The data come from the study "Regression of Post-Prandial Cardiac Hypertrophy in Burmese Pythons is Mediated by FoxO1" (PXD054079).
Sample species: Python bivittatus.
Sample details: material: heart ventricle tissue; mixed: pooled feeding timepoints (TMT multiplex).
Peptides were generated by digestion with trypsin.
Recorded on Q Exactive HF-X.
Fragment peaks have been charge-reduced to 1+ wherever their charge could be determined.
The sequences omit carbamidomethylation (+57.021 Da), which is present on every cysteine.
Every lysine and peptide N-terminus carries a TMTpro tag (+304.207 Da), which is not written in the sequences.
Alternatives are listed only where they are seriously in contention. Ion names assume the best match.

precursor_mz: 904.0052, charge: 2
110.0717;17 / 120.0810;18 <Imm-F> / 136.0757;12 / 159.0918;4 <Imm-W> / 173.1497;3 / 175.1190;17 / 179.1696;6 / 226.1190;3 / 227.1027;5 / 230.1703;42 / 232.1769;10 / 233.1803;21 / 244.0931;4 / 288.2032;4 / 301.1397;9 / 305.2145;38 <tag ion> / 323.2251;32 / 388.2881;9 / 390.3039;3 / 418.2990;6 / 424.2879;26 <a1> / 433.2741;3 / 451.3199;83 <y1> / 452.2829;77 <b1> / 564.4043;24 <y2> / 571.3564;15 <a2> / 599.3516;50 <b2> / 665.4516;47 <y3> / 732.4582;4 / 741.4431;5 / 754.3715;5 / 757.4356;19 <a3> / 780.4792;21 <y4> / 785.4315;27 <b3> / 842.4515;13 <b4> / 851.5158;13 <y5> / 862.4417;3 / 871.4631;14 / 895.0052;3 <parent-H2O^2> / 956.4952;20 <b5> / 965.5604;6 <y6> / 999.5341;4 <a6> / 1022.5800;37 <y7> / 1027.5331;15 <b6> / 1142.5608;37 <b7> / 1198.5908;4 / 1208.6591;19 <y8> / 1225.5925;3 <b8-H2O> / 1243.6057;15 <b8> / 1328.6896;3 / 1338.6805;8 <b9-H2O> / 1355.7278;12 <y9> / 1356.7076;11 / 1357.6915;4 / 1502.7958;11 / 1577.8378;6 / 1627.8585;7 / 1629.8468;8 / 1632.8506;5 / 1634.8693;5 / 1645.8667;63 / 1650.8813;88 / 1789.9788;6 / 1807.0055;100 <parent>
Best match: FFWGNADTLK
Probability correct: 0.99
Modifications: only the fixed ones | Molecular formula: C74[13C]14H129N15[15N]4O21 | Precursor error: -0.2 ppm | Intensity explained: 62% | From protein: Nardilysin (NRDC, A0A9F2QZ53) | Residues: 351-360 | Organism: Python bivittatus